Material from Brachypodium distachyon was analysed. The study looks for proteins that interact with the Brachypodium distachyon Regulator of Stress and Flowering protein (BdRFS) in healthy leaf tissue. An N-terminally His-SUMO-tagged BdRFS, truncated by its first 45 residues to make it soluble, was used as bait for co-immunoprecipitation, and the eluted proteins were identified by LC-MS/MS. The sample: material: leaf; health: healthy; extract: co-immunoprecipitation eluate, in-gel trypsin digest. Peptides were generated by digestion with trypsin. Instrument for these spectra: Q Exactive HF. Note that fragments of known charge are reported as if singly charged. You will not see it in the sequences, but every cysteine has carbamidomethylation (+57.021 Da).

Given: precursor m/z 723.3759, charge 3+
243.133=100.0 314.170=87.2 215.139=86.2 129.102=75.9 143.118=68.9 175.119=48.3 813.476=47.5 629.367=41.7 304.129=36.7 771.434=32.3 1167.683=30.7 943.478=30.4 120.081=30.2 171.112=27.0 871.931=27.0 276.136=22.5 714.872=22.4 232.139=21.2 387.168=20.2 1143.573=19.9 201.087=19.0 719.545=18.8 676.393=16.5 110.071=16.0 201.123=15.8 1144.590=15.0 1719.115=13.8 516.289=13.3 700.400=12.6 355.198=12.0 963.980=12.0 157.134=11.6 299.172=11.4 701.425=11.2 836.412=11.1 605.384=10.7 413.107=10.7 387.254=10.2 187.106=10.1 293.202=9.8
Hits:
1) AVQEEDELSPEKLAIANVGR (90%)
Chemical formula: C92H154N26O34; Precursor error: -2.9 ppm; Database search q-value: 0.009; Source protein: MPN domain-containing protein (LOC100838466, I1HEA4); Residues: 256-275; Organism: Brachypodium distachyon
Assigned peaks: 143.118: a2, 175.119: y1, 629.367: y6, 1167.683: y11, 171.112: b2, 232.139: y2, 516.289: y5, 700.400: y7, 355.198: int. PEK, 299.172: b3